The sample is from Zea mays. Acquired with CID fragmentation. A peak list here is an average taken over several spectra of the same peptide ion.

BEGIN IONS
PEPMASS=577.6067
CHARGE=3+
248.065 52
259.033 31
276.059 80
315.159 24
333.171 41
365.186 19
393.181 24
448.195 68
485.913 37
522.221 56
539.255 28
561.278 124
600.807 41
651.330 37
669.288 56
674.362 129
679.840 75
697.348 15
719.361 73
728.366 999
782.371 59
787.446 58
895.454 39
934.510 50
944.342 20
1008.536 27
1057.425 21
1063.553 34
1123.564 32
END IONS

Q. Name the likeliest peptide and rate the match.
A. DC[Carbamidomethyl]PGTHEFLLLDEGK (prob. 99%)

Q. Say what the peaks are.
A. 333.17 = y3 | 448.20 = y4 | 561.28 = y5 | 674.36 = y6 | 787.45 = y7 | 934.51 = y8 | 1063.55 = y9 | 600.81 = y10 2+ | 651.33 = y11 2+ | 679.84 = y12 2+ | 728.37 = y13 2+ | 485.91 = y13 3+ | 539.26 = y14 3+ | 276.06 = b2 | 944.34 = b8 | 1057.43 = b9 | 315.16 = y3-H2O | 719.36 = y13-H2O 2+ | 248.07 = a2 | 393.18 = int. PGTH | 522.22 = int. PGTHE | 669.29 = int. PGTHEF